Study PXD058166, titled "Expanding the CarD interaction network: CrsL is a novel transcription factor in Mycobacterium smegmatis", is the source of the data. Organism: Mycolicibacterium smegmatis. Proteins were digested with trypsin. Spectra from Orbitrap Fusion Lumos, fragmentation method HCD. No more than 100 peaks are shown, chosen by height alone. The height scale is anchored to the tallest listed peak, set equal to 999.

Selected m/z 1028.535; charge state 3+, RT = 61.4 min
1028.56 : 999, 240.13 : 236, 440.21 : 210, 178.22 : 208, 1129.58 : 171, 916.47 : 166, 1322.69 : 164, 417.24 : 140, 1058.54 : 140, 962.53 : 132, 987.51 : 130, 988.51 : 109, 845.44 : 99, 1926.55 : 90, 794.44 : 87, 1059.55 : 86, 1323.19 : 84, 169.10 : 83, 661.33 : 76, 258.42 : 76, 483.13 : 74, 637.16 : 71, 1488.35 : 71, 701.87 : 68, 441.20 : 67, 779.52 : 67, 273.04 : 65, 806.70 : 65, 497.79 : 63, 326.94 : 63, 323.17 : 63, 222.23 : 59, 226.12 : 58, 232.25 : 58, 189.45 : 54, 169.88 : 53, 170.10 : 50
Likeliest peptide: AEPAAPAPVEKPTAAPVDEIAAAAEEVAAQAK - 60%
Labelled peaks: 417.24 (y4), 845.44 (y8), 916.47 (y9), 987.51 (y10), 1058.54 (y11), 1129.58 (y12), 1322.69 (y27(2+)), 440.21 (b5), 240.13 (int PAA), 441.20 (int PVDE), 988.51 (y10 13C), 1059.55 (y11 13C), 1323.19 (y27(2+) 13C)